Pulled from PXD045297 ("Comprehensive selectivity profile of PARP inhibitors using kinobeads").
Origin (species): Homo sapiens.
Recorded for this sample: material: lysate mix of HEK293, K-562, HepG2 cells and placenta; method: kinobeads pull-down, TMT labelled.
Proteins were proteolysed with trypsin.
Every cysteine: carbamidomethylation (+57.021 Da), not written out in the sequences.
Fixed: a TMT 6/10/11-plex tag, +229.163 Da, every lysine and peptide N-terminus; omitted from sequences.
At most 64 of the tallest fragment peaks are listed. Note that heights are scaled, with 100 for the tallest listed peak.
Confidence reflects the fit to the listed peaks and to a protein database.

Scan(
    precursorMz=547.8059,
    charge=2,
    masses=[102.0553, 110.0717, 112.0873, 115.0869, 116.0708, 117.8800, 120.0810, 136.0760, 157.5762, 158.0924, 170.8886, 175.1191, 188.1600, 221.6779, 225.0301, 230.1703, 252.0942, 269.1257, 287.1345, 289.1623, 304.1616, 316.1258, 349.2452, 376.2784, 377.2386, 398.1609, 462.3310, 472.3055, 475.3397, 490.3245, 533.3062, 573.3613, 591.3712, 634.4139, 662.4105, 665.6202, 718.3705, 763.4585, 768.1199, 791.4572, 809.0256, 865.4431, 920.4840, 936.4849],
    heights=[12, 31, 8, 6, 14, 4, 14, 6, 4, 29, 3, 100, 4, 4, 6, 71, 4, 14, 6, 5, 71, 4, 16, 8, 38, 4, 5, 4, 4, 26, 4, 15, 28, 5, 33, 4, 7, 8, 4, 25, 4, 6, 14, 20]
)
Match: FLTAEER
Estimated confidence: high, 98%
Molecular formula: C46[13C]4H80N11[15N]O15; Theoretical neutral mass: 1093.5971 Da; Mass error: +0.2 ppm; Intensity explained: 76%; Bond coverage: 6 of 6; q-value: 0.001; Protein: TGF-beta receptor type-2 (TGFBR2, P37173); Protein positions: 307-313; Organism: Homo sapiens; Measured neutral mass: 1093.597 Da; Specificity: one end was not made by the enzyme; Order not fixed by the main ion series: none
Fragment matches: 175.1191: y1, 304.1616: y2, 230.1703: tag ion, 377.2386: b1, 662.4105: b4, 158.0924: y1-NH3, 591.3712: b3, 490.3245: b2, 791.4572: b5, 349.2452: a1, 573.3613: b3-H2O, 120.0810: F immonium, 920.4840: b6, 102.0553: E immonium, 112.0873: R-NH3 immonium, 763.4585: a5, 718.3705: y6, 287.1345: y2-NH3, 634.4139: a4, 462.3310: a2, 472.3055: b2-H2O